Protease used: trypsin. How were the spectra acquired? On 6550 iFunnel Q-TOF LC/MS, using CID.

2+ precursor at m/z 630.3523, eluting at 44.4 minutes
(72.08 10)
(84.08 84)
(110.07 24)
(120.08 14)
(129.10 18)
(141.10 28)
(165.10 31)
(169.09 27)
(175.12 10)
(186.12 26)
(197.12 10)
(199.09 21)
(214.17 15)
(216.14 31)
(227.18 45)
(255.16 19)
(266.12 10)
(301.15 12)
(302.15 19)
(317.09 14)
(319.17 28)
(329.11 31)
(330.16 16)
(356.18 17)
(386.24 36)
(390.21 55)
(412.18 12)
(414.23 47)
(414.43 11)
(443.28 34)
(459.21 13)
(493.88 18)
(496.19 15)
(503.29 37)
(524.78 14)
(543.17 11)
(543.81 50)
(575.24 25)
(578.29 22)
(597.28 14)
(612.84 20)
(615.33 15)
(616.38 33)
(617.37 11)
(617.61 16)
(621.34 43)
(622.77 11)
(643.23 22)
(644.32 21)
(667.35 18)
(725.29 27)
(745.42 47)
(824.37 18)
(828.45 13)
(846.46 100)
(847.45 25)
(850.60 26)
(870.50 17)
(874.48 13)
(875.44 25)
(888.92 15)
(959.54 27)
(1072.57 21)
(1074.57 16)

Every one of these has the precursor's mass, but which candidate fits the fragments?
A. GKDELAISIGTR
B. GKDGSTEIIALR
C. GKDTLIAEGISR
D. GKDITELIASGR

Choose D, GKDITELIASGR. Matched b and y ions stand at 5 for A, 5 for B, 7 for C and 14 for D.

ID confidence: 99%
Fragment annotation: 84.08 imm(K-NH3), 169.09 b2-NH3, 175.12 y1, 186.12 b2, 301.15 b3, 302.15 y3-NH3, 319.17 y3, 330.16 internal DIT, 386.24 a4, 390.21 y4, 414.23 b4, 459.21 internal DITE, 503.29 y5, 616.38 y6, 621.34 p-H2O^2, 644.32 b6, 745.42 y7, 828.45 y8-H2O, 846.46 y8, 870.50 b8, 959.54 y9, 1074.57 y10